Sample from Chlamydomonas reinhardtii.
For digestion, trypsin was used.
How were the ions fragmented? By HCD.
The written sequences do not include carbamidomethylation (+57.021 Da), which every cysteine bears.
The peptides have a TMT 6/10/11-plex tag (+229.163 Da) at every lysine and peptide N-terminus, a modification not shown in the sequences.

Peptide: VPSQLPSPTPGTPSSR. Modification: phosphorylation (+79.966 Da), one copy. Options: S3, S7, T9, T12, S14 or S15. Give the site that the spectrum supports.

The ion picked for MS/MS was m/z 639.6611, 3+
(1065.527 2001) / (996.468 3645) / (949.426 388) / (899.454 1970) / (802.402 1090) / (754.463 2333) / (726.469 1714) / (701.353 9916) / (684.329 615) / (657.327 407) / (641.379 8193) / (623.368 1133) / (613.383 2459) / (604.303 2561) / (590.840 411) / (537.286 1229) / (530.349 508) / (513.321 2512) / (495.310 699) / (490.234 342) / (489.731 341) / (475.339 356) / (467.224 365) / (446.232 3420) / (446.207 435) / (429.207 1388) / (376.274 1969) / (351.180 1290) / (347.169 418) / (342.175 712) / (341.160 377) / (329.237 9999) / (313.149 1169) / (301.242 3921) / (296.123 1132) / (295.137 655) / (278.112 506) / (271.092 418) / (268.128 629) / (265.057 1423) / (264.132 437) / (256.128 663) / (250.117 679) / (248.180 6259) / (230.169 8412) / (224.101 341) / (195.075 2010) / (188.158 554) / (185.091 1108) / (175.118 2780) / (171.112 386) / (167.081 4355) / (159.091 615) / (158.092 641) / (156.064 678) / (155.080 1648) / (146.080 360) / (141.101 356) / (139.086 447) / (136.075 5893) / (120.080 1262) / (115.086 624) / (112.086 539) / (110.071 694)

VPSQLPS[+79.9663]PTPGTPSSR, modified at S7. On the basis of y8 at 802.402 and y9 at 899.454, the site that fits is S7, not T9. The observation of b3 at 513.321, b4 at 641.379 and b5 at 754.463 is consistent with S7 and inconsistent with S3. When tested against y6 at 604.303, y7 at 701.353 and y9 at 899.454, the placement at S7 holds and the placement at T12 does not.

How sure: almost certain
Matched peaks: 175.118 -> y1, 446.232 -> y4, 604.303 -> y6, 701.353 -> y7, 351.180 -> y7++, 802.402 -> y8, 899.454 -> y9, 329.237 -> b1, 513.321 -> b3, 641.379 -> b4, 754.463 -> b5, 158.092 -> y1-NH3, 429.207 -> y4-NH3, 684.329 -> y7-NH3, 342.175 -> y7-H2O++, 1065.527 -> y11-H3PO4, 495.310 -> b3-H2O, 623.368 -> b4-H2O, 301.242 -> a1, 613.383 -> a4, 726.469 -> a5, 155.080 -> int PG, 167.081 -> int PS-H2O, 185.091 -> int PS, 256.128 -> int TPG, 265.057 -> int PS[+79.9663], 295.137 -> int PSQ-H2O, 313.149 -> int PSQ, 112.086 -> immonium R-NH3, 230.169 -> cleaved tag